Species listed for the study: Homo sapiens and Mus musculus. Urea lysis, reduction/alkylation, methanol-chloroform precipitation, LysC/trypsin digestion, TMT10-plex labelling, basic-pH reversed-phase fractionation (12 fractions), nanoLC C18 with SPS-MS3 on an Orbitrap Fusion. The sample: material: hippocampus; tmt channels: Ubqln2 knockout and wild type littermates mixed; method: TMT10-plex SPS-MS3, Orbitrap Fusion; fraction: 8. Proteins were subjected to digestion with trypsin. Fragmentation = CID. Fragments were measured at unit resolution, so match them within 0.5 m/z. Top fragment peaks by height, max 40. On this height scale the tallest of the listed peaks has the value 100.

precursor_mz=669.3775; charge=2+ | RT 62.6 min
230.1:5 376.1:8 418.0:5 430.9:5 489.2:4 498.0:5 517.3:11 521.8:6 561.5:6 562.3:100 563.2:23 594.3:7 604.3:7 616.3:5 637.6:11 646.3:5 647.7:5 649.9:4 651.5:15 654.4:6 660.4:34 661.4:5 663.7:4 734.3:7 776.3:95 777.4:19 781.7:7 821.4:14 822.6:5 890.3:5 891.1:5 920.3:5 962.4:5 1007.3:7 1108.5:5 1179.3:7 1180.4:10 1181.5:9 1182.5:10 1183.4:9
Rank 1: [TMT6plex]-TSVSGN[Deamidated]WK[TMT6plex]
Confidence: 99%
Mods: a TMT 6/10/11-plex tag on the N-terminus, deamidation on N6 and a TMT 6/10/11-plex tag on K8 | Elemental formula: C54[13C]8H98N12[15N]2O18 | Calculated mass: 1336.7393 Da | Mass error: +0.9 ppm | Backbone bonds with an ion: 6 of 7 | Measured neutral mass: 1336.740 Da
Assigned peaks:
376.1,y1
562.3,y2
734.3,y4
821.4,y5
920.3,y6
1007.3,y7
517.3,b3
604.3,b4
776.3,b6
962.4,b7
489.2,a3
660.4,precursor-H2O²⁺
563.2,y2 M+1
777.4,b6 M+1
822.6,y5 M+1